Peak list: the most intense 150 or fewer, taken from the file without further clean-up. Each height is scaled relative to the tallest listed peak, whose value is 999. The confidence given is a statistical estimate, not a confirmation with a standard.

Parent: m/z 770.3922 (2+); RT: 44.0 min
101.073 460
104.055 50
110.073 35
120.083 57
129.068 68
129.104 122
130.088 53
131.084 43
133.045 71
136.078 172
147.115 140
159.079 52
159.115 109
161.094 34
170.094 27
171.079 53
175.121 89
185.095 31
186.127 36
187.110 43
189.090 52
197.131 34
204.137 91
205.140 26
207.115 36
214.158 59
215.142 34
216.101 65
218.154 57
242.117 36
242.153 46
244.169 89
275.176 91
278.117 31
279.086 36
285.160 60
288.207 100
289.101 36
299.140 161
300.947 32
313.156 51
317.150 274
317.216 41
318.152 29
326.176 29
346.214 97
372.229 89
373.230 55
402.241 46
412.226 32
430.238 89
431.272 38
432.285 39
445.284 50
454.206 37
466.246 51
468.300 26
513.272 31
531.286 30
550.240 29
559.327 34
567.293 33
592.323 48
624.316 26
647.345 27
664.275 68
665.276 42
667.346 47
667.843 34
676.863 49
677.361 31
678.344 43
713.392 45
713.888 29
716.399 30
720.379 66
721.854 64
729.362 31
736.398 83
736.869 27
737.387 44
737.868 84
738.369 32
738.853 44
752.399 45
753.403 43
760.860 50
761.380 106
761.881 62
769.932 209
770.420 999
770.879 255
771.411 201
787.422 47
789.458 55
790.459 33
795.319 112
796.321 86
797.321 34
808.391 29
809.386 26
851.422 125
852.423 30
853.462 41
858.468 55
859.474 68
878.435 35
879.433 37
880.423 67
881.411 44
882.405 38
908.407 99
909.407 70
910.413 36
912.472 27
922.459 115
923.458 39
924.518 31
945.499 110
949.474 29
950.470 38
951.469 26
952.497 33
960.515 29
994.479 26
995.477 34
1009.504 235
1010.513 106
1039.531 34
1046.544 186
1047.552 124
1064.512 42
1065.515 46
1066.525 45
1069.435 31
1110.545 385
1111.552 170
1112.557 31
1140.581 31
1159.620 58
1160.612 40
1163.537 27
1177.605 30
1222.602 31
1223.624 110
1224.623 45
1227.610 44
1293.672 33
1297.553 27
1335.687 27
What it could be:
* TSQITSAMQM[Oxidation]VAGAK 0.99
Mods: oxidation on M10
Molecular formula: C62H110N18O23S2
Calculated monoisotopic mass: 1538.7433 Da
Precursor error: +17.3 ppm
Intensity explained: 39%
Backbone bonds with an ion: 13 of 14
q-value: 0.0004
Observed mass: 1538.770 Da
Stretches of unproven order: T1-S2
Fragment ions:
| m/z | ion |
|---|---|
| 101.073 | Imm-Q |
| 104.055 | Imm-M |
| 129.104 | y1-H2O |
| 130.088 | y1-NH3 |
| 147.115 | y1 |
| 161.094 | a2 |
| 171.079 | b2-H2O |
| 189.090 | b2 |
| 218.154 | y2 |
| 275.176 | y3 |
| 299.140 | b3-H2O |
| 317.150 | b3 |
| 318.152 | int M[Oxidation]VA |
| 346.214 | y4 |
| 402.241 | a4 |
| 412.226 | b4-H2O |
| 430.238 | b4 |
| 445.284 | y5 |
| 513.272 | b5-H2O |
| 531.286 | b5 |
| 592.323 | y6 |
| 667.346 | y13-H2O++ |
| 667.843 | y13-H2O++ isotope |
| 720.379 | y7 |
| 761.380 | precursor-H2O++ |
| 761.881 | precursor-H2O++ isotope |
| 787.422 | y8-CH4SO |
| 851.422 | y8 |
| 852.423 | y8 isotope |
| 858.468 | y9-CH4SO |
| 922.459 | y9 |
| 923.458 | y9 isotope |
| 945.499 | y10-CH4SO |
| 1009.504 | y10 |
| 1010.513 | y10 isotope |
| 1046.544 | y11-CH4SO |
| 1047.552 | y11-CH4SO isotope |
| 1110.545 | y11 |
| 1111.552 | y11 isotope |
| 1112.557 | y11 2nd isotope |
| 1223.624 | y12 |
| 1224.623 | y12 isotope |
Likely co-fragmented peptide: RYDDNMLC[Carbamidomethyl]QTGYTNAATLAK, charge 3, m/z 769.37; its peaks: y4 432.285, b5 664.275, y8 789.458, b6 795.319, b7 908.407, b10 1297.553

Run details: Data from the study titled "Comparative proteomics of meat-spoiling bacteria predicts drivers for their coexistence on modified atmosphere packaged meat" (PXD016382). Experimental condition: material: bacterial cells; medium: meat simulation medium; time: exponential growth phase. Digested with trypsin. Data were collected with HCD fragmentation on Q Exactive HF-X.